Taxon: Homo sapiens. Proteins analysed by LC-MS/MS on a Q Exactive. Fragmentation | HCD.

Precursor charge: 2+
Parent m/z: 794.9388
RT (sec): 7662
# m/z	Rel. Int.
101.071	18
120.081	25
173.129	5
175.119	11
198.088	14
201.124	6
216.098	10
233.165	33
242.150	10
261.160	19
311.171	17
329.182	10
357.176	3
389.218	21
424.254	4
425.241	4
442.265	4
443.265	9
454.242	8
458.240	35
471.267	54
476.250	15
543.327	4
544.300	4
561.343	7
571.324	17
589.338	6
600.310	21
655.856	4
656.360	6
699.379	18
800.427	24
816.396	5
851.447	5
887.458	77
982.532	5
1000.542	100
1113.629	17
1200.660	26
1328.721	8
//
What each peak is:
ion	m/z
Imm-Q	101.07
Imm-F	120.08
SI-28 internal	173.13
y1	175.12
QS-18 internal	198.09
SI internal	201.12
QS internal	216.10
a2	233.17
IQ internal	242.15
b2	261.16
IQS-18 internal	311.17
IQS internal	329.18
b3	389.22
IQSI internal	442.27
y4-17	454.24
b4-18	458.24
y4	471.27
b4	476.25
a5	561.34
b5-18	571.32
b5	589.34
y5	600.31
y12-18^2	655.86
y12-18^2+i	656.36
y6	699.38
y7	800.43
y8	887.46
y9-18	982.53
y9	1000.54
y10	1113.63
y11	1200.66
y12	1328.72
Candidate peptides: {"FIQSIISTVEPAQR": 0.99}
Chemical formula: C71H117N19O22
Bonds covered: 10 of 13
From protein: Phosphoglucomutase-1 (PGM1, P36871)
Residues the ladder does not order: F1-I2, P11-Q13